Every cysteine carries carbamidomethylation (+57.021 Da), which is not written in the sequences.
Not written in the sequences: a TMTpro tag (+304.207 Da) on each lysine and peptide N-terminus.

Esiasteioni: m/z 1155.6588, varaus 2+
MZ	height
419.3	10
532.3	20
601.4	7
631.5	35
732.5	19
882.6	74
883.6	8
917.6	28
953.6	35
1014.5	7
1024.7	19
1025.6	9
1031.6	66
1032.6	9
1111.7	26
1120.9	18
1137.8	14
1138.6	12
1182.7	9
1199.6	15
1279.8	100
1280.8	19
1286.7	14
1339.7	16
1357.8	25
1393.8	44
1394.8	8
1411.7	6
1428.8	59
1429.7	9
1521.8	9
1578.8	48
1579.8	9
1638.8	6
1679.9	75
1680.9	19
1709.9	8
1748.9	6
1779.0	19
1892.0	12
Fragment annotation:
- 601.4: y5
- 882.6: y8
- 953.6: y9
- 1024.7: y10
- 1111.7: y11
- 1279.8: y13
- 1393.8: y14
- 1521.8: y15
- 1578.8: y16
- 1679.9: y17
- 1779.0: y18
- 419.3: b1
- 532.3: b2
- 631.5: b3
- 732.5: b4
- 917.6: b6
- 1031.6: b7
- 1199.6: b9
- 1286.7: b10
- 1357.8: b11
- 1428.8: b12
- 1638.8: b14
- 1709.9: b15
- 1014.5: b7-NH3
- 1339.7: b11-H2O
- 1411.7: b12-NH3
- 1182.7: y12 or b9-NH3
- 1892.0: y19 or b17-H2O
- 883.6: y8 M+1
- 1025.6: y10 M+1
- 1032.6: b7 M+1
- 1280.8: y13 M+1
- 1394.8: y14 M+1
- 1429.7: b12 M+1
- 1579.8: y16 M+1
- 1680.9: y17 M+1
Proposed peptides:
#1 NLVTGQNPASAAPLAAELLR (confidence 99%)
Molecular formula: C95[13C]7H173N27[15N]2O31; Matched intensity: 95%; Bond coverage: 13 of 19; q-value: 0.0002; Stretches of unproven order: P8-A9, P13-L14, A16-R20

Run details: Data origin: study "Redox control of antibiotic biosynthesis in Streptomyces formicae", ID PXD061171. The sample was taken from Streptomyces formicae. Sample conditions: material: whole-cell biomass; medium: SFM agar; time: 5 days growth. The sample was digested using trypsin. Fragmentation by CID; spectra measured on Orbitrap Eclipse. MS2 resolution: low (0.5 m/z tolerance).